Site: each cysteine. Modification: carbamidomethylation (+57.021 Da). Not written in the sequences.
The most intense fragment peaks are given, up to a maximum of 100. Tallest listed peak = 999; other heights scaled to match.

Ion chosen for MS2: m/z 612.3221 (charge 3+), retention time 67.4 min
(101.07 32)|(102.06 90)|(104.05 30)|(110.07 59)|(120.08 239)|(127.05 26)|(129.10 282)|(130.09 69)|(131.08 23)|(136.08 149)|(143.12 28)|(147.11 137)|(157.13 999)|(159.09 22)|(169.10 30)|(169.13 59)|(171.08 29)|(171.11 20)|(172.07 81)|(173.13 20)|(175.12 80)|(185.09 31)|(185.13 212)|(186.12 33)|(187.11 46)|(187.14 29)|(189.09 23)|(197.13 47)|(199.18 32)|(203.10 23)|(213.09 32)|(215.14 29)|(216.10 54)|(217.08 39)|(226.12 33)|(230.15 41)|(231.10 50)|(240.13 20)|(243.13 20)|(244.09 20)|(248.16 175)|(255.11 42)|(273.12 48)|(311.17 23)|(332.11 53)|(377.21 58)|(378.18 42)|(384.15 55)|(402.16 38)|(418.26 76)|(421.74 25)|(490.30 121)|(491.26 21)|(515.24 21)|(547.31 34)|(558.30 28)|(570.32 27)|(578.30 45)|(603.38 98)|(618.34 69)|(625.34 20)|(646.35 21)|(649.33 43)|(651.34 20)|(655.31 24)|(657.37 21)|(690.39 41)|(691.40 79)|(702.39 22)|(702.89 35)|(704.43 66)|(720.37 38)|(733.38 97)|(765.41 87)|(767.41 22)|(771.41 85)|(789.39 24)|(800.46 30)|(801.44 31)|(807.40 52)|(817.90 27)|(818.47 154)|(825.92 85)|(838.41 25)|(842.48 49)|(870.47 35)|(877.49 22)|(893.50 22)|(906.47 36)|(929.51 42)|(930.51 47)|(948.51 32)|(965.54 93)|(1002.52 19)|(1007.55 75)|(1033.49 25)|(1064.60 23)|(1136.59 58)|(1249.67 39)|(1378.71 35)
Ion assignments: 147.11 -> y1 | 248.16 -> y2 | 418.26 -> y4 | 547.31 -> y5 | 618.34 -> y6 | 765.41 -> y7 | 893.50 -> y8 | 1007.55 -> y9 | 1136.59 -> y10 | 1249.67 -> y11 | 625.34 -> y11++ | 1378.71 -> y12 | 825.92 -> y15++ | 185.13 -> b2 | 129.10 -> y1-H2O | 130.09 -> y1-NH3 | 230.15 -> y2-H2O | 157.13 -> a2 | 255.11 -> int GNT-H2O | 273.12 -> int GNT | 402.16 -> int GNTE | 102.06 -> immonium E | 120.08 -> immonium F
Candidates, best first:
1. AIGNTELENKFAEGITK (99%)
Mods: none | Calculated mass: 1833.9472 Da | Matched intensity: 48% | Precursor neutral mass: 1833.944 Da | Order not fixed by the main ion series: A1-I2, G3-T5, G14-I15
Likely also present: RKGTDVNVFNTILTTR/3 at m/z 612.34, with 175.12 -> y1 | 377.21 -> y3 | 490.30 -> y4 | 558.30 -> b5 | 603.38 -> y5 | 657.37 -> b6 | 704.43 -> y6 | 771.41 -> b7 | 818.47 -> y7 | 870.47 -> b8 | 965.54 -> y8 | 1064.60 -> y9

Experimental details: The sample originates from Homo sapiens. Sample details: strain: HEK293T; material: cells, streptavidin pull-down of biotinylated proteins; treatment: biotin; dose: 500 µM biotin; time: 3 h biotin labelling; medium: DMEM with 10% fetal bovine serum. Proteolysis: trypsin. Precursors were fragmented using HCD; instrument: LTQ Orbitrap Velos.